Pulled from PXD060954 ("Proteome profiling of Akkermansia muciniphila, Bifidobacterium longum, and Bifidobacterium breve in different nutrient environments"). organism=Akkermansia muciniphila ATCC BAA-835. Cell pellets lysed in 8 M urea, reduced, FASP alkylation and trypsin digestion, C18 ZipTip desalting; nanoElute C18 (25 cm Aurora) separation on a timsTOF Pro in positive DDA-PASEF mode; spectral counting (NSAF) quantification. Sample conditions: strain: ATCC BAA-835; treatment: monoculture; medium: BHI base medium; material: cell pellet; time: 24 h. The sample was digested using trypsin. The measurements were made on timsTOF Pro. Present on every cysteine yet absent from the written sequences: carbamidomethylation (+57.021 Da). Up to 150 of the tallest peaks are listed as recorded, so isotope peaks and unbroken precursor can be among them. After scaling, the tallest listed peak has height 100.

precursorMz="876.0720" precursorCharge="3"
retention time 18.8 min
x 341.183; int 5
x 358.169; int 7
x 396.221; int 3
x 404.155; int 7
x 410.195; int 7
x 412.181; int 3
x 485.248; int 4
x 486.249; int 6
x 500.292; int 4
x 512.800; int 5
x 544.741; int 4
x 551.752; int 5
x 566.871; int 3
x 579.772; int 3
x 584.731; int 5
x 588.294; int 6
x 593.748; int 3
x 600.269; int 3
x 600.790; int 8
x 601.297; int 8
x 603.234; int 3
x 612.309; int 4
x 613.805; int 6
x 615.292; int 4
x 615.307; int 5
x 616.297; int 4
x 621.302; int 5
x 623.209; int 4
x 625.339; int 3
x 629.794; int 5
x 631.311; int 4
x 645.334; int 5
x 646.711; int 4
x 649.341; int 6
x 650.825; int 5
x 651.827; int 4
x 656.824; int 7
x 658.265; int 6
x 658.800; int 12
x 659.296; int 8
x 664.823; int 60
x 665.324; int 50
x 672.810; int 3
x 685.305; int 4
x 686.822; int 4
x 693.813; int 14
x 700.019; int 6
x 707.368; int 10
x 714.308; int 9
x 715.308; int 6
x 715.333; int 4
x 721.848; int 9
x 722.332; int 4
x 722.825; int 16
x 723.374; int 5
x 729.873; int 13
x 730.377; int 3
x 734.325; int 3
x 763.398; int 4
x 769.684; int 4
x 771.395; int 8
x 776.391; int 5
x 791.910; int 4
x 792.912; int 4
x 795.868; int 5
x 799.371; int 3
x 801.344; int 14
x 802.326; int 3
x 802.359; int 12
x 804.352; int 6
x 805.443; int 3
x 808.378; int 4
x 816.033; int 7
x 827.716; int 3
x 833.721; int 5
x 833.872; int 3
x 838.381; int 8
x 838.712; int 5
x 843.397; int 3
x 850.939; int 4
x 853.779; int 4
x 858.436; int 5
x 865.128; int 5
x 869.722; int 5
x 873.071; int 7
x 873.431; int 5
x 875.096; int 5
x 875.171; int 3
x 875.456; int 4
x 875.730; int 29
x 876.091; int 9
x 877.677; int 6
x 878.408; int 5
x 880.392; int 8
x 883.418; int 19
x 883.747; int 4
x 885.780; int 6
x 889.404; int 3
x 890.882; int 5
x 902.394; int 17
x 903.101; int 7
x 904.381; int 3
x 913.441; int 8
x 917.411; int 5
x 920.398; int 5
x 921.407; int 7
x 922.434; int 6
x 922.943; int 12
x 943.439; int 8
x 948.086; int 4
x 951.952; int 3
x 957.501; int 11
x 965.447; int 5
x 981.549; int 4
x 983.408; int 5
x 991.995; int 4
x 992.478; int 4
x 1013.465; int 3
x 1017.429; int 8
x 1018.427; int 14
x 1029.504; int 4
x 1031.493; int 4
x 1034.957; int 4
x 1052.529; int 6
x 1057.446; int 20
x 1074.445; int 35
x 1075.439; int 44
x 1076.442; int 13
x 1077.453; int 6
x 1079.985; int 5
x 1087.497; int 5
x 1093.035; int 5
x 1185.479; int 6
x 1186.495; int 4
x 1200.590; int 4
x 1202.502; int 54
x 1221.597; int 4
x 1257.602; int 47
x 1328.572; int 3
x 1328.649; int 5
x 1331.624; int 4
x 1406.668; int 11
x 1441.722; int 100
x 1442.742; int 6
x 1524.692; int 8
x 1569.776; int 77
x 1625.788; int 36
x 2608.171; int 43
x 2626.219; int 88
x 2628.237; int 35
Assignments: 485.248 [y3 +YFR], 600.269 [y4 +D], 714.308 [y5 +N], 801.344 [y6 +S], 902.394 [y7 +T], 1017.429 [y8 +D], 1074.445 [y9 +G], 1185.479 [y10 +Q(-17.03)], 685.305 [y12²⁺ +AL], 649.341 [b6], 943.439 [b8 +YM], 1087.497 [b10 +SG], 1200.590 [b11 +L], 600.790 [b11²⁺], 1257.602 [b12 +G], 1328.649 [b13 +A], 664.823 [b13²⁺], 1441.722 [b14 +L], 913.441 [b18²⁺], 584.731 [y10-NH3²⁺], 833.872 [y16-NH3²⁺], 1013.465 [b9-NH3], 665.324 [b13²⁺ isotope], 715.308 [y5 isotope]
ID: VVAQHNYMSGLGALQ(-17.03)GDTSNDYFR
Conf.: low
Precursor neutral mass: 2625.194 Da